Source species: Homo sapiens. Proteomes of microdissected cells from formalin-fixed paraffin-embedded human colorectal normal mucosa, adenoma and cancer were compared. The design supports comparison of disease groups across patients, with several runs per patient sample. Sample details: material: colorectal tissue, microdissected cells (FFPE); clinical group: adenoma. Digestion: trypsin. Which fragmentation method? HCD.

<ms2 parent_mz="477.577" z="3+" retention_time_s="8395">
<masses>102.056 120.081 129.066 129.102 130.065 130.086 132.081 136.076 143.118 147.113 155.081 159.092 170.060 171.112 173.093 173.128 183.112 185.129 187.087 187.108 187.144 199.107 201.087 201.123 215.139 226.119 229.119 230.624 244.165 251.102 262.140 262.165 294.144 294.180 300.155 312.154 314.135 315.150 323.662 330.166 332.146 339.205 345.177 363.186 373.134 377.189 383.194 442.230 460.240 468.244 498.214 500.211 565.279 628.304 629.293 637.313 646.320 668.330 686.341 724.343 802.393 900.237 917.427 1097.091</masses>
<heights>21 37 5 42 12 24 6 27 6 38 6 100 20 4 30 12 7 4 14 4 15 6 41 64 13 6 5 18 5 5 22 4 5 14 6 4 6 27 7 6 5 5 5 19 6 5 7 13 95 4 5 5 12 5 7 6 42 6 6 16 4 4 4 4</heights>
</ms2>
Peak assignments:
102.056: Imm-E
129.102: y1-H2O
130.086: y1-NH3
147.113: y1
159.092: Imm-W
171.112: internal-PT-CO
173.093: a2
173.128: internal-VT-CO
183.112: internal-VT-H2O
187.144: internal-TL-CO
199.107: internal-PT
201.087: b2
201.123: internal-VT
215.139: internal-TL
229.119: internal-EV
230.624: y4++
262.140: y2
300.155: b3
312.154: internal-EVT-H2O
314.135: internal-PTD
315.150: y5-NH3++
323.662: y5++
330.166: internal-EVT
345.177: y3-H2O
363.186: y3
383.194: b4-H2O
442.230: y4-H2O
460.240: y4
500.211: internal-WPTD
628.304: y5-H2O
629.293: y5-NH3
646.320: y5
668.330: b7-H2O
686.341: b7
917.427: y8
Leading candidate: AEVTLDGVWPTDK
ID confidence: 99%
Explained intensity: 74% | Source protein: Nuclear pore complex protein Nup98-Nup96 (NUP98, P52948) | Residues: 819-831 | Species: Homo sapiens | Observed mass: 1429.709 Da | Order not fixed by the main ion series: A1-E2, T4-L5, D6-G7